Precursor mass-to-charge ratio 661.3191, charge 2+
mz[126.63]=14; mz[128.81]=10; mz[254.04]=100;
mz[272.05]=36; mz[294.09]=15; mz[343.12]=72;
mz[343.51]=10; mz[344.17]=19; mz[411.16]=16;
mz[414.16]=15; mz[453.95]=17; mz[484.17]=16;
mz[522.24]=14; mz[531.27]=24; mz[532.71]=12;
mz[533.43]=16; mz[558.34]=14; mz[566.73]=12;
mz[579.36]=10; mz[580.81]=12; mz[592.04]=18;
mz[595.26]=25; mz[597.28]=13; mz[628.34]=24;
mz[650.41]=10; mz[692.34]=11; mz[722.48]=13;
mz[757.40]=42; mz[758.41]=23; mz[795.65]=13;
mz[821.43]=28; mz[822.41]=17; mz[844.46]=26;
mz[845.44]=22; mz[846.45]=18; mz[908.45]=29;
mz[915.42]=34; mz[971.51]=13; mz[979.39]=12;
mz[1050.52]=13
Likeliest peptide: [Acetyl]-TQAASPESTLM[Oxidation]K - 0.99
Mods: acetylation on the N-terminus and oxidation on M11
Mass error: +0.4 ppm
Explained intensity: 50%
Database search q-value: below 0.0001
Measured neutral mass: 1320.624 Da
Stretches of unproven order: T1-Q2, P6-E7, S8-T9, M11-K12
Peak labels: 254.04 -> b2-H2O, 272.05 -> b2, 294.09 -> y2, 343.12 -> b3, 411.16 -> y7++, 414.16 -> b4, 484.17 -> b5-NH3, 595.26 -> y5, 821.43 -> y7, 822.41 -> y7 iso1, 908.45 -> y8, 915.42 -> b9, 979.39 -> y9, 1050.52 -> y10

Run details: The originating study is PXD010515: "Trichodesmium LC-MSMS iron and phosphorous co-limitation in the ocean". This one is from Trichodesmium erythraeum IMS101. The sample: strain: IMS101. The digestion used trypsin. Analysis was carried out on Orbitrap Fusion. Low-resolution MS/MS; allow 0.5 m/z on fragment masses.